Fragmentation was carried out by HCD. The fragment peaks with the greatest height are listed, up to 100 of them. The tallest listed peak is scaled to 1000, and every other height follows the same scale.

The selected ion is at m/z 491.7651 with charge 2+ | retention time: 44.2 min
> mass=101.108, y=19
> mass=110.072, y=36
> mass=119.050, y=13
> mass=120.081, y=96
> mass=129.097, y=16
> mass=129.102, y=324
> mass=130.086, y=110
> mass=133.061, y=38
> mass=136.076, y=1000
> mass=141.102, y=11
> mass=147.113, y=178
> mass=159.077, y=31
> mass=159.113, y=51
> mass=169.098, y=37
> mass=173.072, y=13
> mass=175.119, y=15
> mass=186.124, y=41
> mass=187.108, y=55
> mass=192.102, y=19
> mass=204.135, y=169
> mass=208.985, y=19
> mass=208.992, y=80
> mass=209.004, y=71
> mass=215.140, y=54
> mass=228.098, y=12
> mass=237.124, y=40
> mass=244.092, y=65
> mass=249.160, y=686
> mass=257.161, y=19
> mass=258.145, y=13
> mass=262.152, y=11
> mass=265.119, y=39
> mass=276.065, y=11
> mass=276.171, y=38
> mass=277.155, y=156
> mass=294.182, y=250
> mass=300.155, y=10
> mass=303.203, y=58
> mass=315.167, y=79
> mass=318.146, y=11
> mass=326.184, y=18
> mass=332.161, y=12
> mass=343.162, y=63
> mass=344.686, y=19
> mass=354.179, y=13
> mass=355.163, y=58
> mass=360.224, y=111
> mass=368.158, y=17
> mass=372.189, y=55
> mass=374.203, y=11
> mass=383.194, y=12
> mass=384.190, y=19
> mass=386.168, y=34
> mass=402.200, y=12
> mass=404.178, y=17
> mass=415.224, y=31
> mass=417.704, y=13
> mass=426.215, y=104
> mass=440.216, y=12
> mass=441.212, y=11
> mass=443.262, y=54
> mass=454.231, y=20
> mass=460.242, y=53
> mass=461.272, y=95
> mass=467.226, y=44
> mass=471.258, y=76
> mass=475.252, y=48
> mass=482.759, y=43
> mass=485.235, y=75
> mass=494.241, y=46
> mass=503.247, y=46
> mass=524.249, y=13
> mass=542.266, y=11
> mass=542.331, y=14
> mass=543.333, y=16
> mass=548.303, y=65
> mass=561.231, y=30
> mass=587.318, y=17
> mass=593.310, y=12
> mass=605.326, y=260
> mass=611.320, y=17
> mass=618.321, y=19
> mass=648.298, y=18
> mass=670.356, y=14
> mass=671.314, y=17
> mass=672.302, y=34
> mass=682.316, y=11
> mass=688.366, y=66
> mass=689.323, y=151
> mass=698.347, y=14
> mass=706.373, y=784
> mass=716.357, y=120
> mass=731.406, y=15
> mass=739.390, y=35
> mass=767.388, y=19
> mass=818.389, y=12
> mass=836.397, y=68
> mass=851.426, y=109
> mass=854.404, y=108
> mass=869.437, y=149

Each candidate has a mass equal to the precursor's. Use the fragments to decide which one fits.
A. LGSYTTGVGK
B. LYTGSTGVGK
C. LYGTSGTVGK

B, sequence LYTGSTGVGK.

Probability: 0.99
Fragment annotation:
| m/z | ion |
|---|---|
| 101.108 | immonium K |
| 129.102 | y1-H2O |
| 130.086 | y1-NH3 |
| 136.076 | immonium Y |
| 147.113 | y1 |
| 159.077 | int. TG |
| 186.124 | y2-H2O |
| 187.108 | y2-NH3 |
| 204.135 | y2 |
| 237.124 | int. YT-CO |
| 249.160 | a2 |
| 258.145 | int. TGV |
| 265.119 | int. YT |
| 277.155 | b2 |
| 303.203 | y3 |
| 315.167 | int. TGVG |
| 344.686 | y8-H2O^2 |
| 360.224 | y4 |
| 426.215 | y9-H2O^2 |
| 443.262 | y5-H2O |
| 461.272 | y5 |
| 482.759 | parent-H2O^2 |
| 548.303 | y6 |
| 587.318 | y7-H2O |
| 605.326 | y7 |
| 688.366 | y8-H2O |
| 706.373 | y8 |
| 851.426 | y9-H2O |
| 869.437 | y9 |